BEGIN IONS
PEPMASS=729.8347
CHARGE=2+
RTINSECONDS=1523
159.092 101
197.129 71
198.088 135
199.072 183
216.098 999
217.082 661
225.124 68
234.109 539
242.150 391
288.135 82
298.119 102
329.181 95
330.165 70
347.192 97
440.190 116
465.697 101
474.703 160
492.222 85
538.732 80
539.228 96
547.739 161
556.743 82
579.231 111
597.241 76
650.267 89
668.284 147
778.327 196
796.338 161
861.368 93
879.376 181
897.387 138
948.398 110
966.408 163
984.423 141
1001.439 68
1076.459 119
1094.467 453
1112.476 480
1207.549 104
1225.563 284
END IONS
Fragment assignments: 234.109 y2 +QS, 347.192 y3 +I, 597.241 b5, 668.284 b6 +A, 796.338 b7 +Q, 897.387 b8 +T, 984.423 b9 +S, 1112.476 b10 +Q, 556.743 b10^2, 1225.563 b11 +I, 216.098 y2-H2O, 217.082 y2-NH3, 329.181 y3-H2O, 330.165 y3-NH3, 298.119 b2-H2O, 579.231 b5-H2O, 650.267 b6-H2O, 778.327 b7-H2O, 879.376 b8-H2O, 440.190 b8-H2O^2, 966.408 b9-H2O, 1094.467 b10-H2O, 547.739 b10-H2O^2, 1207.549 b11-H2O, 288.135 a2, 242.150 int QI, 159.092 immonium W
First choice: EWGSHAQTSQIQS (firm)
Bond coverage: 7 of 12; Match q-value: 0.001; Source protein: Beta-crystallin A3 (CRYBA1, P11843); Residues: 197-209; Taxon: Bos taurus; Neutral mass: 1457.655 Da; Cleavage: one end was not made by the enzyme; Residues the ladder does not order: E1-H5, Q12-S13

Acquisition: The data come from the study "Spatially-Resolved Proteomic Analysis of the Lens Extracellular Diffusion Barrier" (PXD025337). Sample organism: Bos taurus. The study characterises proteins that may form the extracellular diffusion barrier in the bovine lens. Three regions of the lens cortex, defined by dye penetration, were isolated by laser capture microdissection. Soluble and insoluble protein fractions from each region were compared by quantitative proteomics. The sample: material: lens cortex (laser capture microdissected). Proteolytic enzyme: trypsin. Precursors were fragmented using HCD; instrument: Q Exactive Plus.